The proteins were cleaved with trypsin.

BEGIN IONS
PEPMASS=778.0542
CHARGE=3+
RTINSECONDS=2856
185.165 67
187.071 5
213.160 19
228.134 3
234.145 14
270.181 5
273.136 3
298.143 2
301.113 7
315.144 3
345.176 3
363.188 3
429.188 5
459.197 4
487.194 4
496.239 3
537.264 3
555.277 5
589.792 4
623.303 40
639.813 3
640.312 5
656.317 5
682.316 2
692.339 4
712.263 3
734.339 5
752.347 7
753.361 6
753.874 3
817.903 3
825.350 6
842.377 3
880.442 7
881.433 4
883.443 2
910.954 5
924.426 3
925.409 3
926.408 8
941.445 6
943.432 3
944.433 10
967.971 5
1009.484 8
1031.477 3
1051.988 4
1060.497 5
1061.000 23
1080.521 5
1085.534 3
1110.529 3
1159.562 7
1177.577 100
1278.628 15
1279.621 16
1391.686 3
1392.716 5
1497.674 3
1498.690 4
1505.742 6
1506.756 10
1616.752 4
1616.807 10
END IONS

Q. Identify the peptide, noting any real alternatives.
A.
#1 LVGENWQNLTPAEKEPYESK - almost certain

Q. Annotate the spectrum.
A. 234.15 is y2+, 363.19 is y3+, 623.30 is y5+, 752.35 is y6+, 880.44 is y7+, 1009.48 is y8+, 1080.52 is y9+, 1177.58 is y10+, 1278.63 is y11+, 639.81 is y11++, 1505.74 is y13+, 1060.50 is y18++, 213.16 is b2+, 270.18 is b3+, 941.45 is b8+, 345.18 is y3-H2O+, 734.34 is y6-H2O+, 1159.56 is y10-H2O+, 1051.99 is y18-NH3++, 496.24 is b5-NH3+, 682.32 is b6-NH3+, 924.43 is b8-NH3+, 185.17 is a2+, 187.07 is internal GE, 228.13 is internal NL, 301.11 is internal GEN, 315.14 is internal WQ, 429.19 is internal NWQ, 487.19 is internal GENW, 555.28 is internal PAEKE, 1279.62 is y11+ iso1, 1506.76 is y13+ iso1